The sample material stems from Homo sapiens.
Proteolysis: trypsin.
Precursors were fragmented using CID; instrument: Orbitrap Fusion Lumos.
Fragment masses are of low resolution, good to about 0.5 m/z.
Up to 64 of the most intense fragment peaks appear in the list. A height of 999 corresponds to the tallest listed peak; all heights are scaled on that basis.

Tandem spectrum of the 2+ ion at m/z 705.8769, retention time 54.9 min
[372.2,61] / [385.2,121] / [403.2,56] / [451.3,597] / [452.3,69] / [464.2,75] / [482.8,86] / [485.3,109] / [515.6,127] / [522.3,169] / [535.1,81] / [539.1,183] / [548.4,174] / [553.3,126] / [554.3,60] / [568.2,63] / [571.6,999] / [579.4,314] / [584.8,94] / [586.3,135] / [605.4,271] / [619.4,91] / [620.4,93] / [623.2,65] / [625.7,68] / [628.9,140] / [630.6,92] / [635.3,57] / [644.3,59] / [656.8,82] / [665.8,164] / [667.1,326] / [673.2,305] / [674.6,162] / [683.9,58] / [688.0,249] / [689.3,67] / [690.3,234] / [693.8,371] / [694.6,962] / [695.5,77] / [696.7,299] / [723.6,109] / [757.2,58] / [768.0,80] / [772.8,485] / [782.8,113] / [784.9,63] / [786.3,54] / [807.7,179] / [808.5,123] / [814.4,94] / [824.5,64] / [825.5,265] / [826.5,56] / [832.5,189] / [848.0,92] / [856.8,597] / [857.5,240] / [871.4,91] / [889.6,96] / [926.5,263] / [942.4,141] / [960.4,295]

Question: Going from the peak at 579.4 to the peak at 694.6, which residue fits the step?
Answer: Between the peaks lies a gap of 115.2, matching aspartate (D), for which the residue mass is 115.0.

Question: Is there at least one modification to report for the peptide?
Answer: Yes, this peptide carries a TMTpro tag on K10.

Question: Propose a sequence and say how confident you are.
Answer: LEELTMDGAK[TMTpro] (confident, 99%)

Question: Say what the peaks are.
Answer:
| m/z | ion |
|---|---|
| 372.2 | b3 |
| 451.3 | y1 |
| 452.3 | y1+i |
| 485.3 | b4 |
| 522.3 | y2 |
| 568.2 | b5-H2O |
| 579.4 | y3 |
| 584.8 | y8(2+) |
| 586.3 | b5 |
| 689.3 | a6 |
| 694.6 | y4 |
| 695.5 | y4+i |
| 696.7 | prec-H2O(2+) |
| 814.4 | b7-H2O |
| 825.5 | y5 |
| 826.5 | y5+i |
| 832.5 | b7 |
| 871.4 | b8-H2O |
| 889.6 | b8 |
| 926.5 | y6 |
| 942.4 | b9-H2O |
| 960.4 | b9 |

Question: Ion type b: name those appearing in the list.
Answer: b3, b4, b5, b7, b8 and b9.

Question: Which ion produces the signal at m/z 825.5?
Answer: m/z 825.5 = y5; the last 5 residues (MDGAK), charge 1+.

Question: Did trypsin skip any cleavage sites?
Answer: No missed sites.

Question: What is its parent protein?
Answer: Nucleolar protein 56 (NOP56, O00567), residues 231 to 240.